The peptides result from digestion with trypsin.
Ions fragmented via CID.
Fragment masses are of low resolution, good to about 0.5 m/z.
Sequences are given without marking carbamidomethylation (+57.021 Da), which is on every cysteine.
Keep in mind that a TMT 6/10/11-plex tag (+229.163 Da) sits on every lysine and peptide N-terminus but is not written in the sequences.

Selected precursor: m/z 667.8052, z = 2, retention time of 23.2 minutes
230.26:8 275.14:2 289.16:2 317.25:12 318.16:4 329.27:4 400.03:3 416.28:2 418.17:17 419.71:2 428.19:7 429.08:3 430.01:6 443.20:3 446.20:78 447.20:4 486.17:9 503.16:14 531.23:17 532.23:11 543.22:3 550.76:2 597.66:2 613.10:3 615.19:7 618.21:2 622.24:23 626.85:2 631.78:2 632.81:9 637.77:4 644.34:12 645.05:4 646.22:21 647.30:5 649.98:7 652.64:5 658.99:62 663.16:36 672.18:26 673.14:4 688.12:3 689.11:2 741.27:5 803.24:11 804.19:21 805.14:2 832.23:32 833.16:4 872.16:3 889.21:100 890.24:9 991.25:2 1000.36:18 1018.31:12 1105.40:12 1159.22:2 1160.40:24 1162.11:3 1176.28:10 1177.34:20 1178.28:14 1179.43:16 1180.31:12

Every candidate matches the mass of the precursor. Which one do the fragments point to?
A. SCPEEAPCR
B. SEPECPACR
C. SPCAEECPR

The answer is B.

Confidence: secure, 99%
Annotated peaks:
  503.16 y4
  663.16 y5
  889.21 y7
  1018.31 y8
  317.25 b1
  446.20 b2
  543.22 b3
  672.18 b4
  832.23 b5
  1000.36 b7
  1160.40 b8
  486.17 y4-NH3
  646.22 y5-NH3
  872.16 y7-NH3
  428.19 b2-H2O
  289.16 a1
  418.17 a2
  658.99 p-H2O++
  447.20 b2 isotope
  647.30 y5-NH3 isotope
  673.14 b4 isotope
  833.16 b5 isotope
  890.24 y7 isotope